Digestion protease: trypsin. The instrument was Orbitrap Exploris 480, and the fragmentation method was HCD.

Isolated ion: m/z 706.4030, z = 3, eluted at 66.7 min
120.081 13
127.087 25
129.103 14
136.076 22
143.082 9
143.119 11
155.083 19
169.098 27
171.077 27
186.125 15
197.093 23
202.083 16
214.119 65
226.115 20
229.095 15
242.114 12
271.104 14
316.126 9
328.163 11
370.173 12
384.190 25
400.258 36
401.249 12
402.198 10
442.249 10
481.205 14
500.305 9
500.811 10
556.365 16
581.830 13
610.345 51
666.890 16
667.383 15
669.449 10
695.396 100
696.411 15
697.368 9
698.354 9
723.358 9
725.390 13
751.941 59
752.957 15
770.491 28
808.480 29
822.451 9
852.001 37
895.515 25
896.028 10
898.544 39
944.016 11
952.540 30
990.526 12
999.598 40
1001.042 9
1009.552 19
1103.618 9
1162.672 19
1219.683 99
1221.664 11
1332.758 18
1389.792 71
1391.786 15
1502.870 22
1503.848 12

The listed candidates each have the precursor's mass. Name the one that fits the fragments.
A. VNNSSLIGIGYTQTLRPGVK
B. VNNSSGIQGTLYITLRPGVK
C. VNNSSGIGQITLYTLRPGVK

The peptide is VNNSSLIGIGYTQTLRPGVK (A).

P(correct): 99%
Fragment assignments:
mz,ion
127.09,internal-PG-28
129.10,y1-18
136.08,Imm-Y
155.08,internal-PG
186.13,a2
197.09,b2-17
202.08,internal-NS
214.12,b2
229.10,internal-NN
316.13,internal-NNS
328.16,b3
400.26,y4
402.20,internal-NSSL
500.31,y9^2
500.81,y9^2 isotope
556.37,y5
581.83,y10^2
610.35,y11^2
666.89,y12^2
669.45,y6
695.40,y13^2
751.94,y14^2
770.49,y7
808.48,y15^2
852.00,y16^2
895.52,y17^2
898.54,y8
944.02,y18-17^2
952.54,y18^2
999.60,y9
1001.04,y19-17^2
1009.55,y19^2
1162.67,y10
1219.68,y11
1332.76,y12
1389.79,y13
1502.87,y14